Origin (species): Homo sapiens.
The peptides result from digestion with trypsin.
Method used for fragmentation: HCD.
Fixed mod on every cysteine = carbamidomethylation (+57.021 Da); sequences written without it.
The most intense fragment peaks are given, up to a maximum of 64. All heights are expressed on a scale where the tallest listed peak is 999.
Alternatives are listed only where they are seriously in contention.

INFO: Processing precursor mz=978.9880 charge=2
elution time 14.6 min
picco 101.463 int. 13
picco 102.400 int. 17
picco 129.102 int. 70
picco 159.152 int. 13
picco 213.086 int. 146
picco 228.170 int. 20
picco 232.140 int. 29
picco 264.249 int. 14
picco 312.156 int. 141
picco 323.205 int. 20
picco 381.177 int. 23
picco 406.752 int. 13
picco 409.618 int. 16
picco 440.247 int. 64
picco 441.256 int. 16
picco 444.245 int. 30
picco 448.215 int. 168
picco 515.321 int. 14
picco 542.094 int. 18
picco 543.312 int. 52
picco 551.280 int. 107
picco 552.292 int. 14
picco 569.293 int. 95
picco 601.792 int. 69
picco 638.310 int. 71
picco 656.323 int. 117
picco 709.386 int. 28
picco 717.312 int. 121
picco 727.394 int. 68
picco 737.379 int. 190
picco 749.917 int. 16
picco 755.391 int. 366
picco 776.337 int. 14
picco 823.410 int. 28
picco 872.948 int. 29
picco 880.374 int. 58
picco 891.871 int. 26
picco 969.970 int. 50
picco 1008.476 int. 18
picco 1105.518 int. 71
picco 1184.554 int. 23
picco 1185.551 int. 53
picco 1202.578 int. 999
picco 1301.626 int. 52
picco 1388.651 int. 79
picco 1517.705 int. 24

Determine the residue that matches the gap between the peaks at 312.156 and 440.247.
The observed gap, 128.091, agrees with the residue mass of lysine (K), 128.095.

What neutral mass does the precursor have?
In daltons, 1955.961, from (m/z − 1.00728) × 2.

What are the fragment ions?
232.14 = y2 +GR | 448.22 = y4 +SE | 717.31 = y7 +PGD | 880.37 = y8 +Y | 1008.48 = y9 +K | 1105.52 = y10 +P | 1202.58 = y11 +P | 601.79 = y11^2 | 1301.63 = y12 +V | 1517.71 = y14 +ES | 823.41 = y15^2 +K | 872.95 = y16^2 +V | 213.09 = b2 +PD | 312.16 = b3 +V | 440.25 = b4 +K | 569.29 = b5 +E | 656.32 = b6 +S | 755.39 = b7 +V | 1184.55 = y11-H2O | 1185.55 = y11-NH3 | 551.28 = b5-H2O | 638.31 = b6-H2O | 737.38 = b7-H2O | 727.39 = a7 | 969.97 = p-H2O^2 | 228.17 = int. VK | 323.21 = int. PPK | 444.25 = int. VKES

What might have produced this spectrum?
1) PDVKESVPPKYPGDSEGR - 0.99

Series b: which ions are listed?
b2, b3, b4, b5, b6 and b7.